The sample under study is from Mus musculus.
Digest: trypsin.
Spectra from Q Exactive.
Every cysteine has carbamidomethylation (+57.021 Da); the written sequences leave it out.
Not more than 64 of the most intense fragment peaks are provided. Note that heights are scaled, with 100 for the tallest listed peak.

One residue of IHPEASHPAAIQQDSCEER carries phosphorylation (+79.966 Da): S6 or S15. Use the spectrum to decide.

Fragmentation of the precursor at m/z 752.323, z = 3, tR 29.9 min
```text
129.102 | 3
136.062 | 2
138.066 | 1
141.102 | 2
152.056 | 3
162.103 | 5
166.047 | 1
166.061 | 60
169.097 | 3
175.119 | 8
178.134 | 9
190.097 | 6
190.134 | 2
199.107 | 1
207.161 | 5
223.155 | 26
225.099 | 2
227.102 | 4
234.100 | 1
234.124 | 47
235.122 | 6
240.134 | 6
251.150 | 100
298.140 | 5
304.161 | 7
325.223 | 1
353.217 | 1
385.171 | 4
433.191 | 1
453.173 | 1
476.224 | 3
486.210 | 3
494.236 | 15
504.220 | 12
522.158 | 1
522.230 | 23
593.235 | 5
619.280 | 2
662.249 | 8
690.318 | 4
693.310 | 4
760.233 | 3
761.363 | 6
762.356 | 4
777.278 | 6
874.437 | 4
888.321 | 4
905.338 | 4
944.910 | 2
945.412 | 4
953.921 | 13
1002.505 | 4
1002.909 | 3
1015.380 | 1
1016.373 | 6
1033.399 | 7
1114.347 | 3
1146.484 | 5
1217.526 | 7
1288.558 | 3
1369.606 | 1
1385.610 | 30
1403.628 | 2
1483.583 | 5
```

y5 at 760.233 and y12 at 1483.583 can be matched with the modification on S15, but not with it on S6. IHPEASHPAAIQQDS[+79.9663]CEER, with S15 as the site.

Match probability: 99%
Assignments:
251.150 → b2
1385.610 → y12-H3PO4
223.155 → a2
522.230 → internal PEASH
953.921 → y17-H3PO4^2
175.119 → y1
1217.526 → y10-H3PO4
304.161 → y2
1033.399 → y8-H3PO4
777.278 → y6-H3PO4
240.134 → internal PAA
1146.484 → y9-H3PO4
298.140 → internal PEA
1483.583 → y12
593.235 → y4
227.102 → internal PE
385.171 → internal PEAS
905.338 → y7-H3PO4
693.310 → y12-H3PO4^2
1288.558 → y11-H3PO4
760.233 → y5
1114.347 → y8-NH3
169.097 → internal PA
1002.909 → y17^2
141.102 → internal PA-CO
619.280 → internal PEASHP
225.099 → internal SH
353.217 → internal PAAI
199.107 → internal PE-CO
453.173 → y7-H3PO4^2